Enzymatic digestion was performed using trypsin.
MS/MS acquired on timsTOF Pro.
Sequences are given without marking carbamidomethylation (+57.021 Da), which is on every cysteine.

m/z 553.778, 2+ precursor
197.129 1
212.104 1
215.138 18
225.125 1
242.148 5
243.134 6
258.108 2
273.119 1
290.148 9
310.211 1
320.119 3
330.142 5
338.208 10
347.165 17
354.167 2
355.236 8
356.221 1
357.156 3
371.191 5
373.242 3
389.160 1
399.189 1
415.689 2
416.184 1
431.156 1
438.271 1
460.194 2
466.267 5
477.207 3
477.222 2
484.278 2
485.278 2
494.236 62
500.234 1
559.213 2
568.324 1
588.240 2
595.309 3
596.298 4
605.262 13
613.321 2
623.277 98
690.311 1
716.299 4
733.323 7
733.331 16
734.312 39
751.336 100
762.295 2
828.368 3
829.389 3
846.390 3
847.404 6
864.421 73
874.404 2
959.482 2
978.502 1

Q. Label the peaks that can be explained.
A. a(2)+ 215.138; b(2)-H2O+ 225.125; internal LQ 242.148; b(2)+ 243.134; internal QE 258.108; y(2)-NH3+ 273.119; y(2)+ 290.148; y(3)-NH3+ 330.142; b(3)-H2O+ 338.208; y(3)+ 347.165; internal LLQ 355.236; b(3)+ 356.221; internal LQE 371.191; b(4)-H2O+ 466.267; y(4)-NH3+ 477.207; b(4)+ 484.278; y(4)+ 494.236; b(5)-H2O+ 595.309; b(5)-NH3+ 596.298; y(5)-H2O+ 605.262; b(5)+ 613.321; y(5)+ 623.277; y(6)-H2O+ 733.323; y(6)-NH3+ 734.312; y(6)+ 751.336; y(7)-NH3+ 847.404; y(7)+ 864.421; y(8)-H2O+ 959.482

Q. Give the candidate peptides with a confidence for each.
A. ELLQEFGDR (0.99)

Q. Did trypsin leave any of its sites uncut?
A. It has none.